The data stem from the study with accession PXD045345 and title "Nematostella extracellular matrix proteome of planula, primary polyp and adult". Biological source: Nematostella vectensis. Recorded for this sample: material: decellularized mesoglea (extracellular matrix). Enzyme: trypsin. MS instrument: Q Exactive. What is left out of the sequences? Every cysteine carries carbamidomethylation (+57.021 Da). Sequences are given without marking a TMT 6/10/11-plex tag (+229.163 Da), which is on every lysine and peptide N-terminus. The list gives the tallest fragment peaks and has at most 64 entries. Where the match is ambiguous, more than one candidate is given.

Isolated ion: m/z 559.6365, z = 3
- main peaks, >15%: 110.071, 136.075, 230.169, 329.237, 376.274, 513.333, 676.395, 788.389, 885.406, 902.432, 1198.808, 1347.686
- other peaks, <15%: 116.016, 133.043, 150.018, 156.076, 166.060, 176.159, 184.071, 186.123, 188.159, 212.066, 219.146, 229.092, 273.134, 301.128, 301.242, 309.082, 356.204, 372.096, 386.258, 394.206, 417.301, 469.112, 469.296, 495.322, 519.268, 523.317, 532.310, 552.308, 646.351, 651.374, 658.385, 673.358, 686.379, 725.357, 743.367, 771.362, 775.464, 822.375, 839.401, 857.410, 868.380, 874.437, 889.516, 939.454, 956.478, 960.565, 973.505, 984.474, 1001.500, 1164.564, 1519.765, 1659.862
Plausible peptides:
* VACNNNVYHK, very high, 99%
Mods: only the fixed ones
Chemical formula: C67[13C]8H119N19[15N]2O20S
Calculated monoisotopic mass: 1675.8870 Da
Matched intensity: 72%
Bond coverage: 6 of 9
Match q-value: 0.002
Source protein: Cysteine and glycine-rich protein (muscle Lim 1.2, I2G9D7)
Location: 128-137
Taxon: Nematostella vectensis
Observed mass: 1675.888 Da
Stretches of unproven order: A2-N5
Identified fragments: 376.274 (y1), 513.333 (y2), 676.395 (y3), 775.464 (y4), 329.237 (b1), 788.389 (b5), 902.432 (b6), 1001.500 (b7), 1164.564 (b8), 495.322 (y2-H2O), 658.385 (y3-H2O), 771.362 (b5-NH3), 885.406 (b6-NH3), 984.474 (b7-NH3), 301.242 (a1), 532.310 (a3), 874.437 (a6), 973.505 (a7), 229.092 (int. NN), 273.134 (int. YH-CO), 301.128 (int. YH), 110.071 (imm H), 133.043 (imm C(cam)), 136.075 (imm Y), 230.169 (cleaved tag)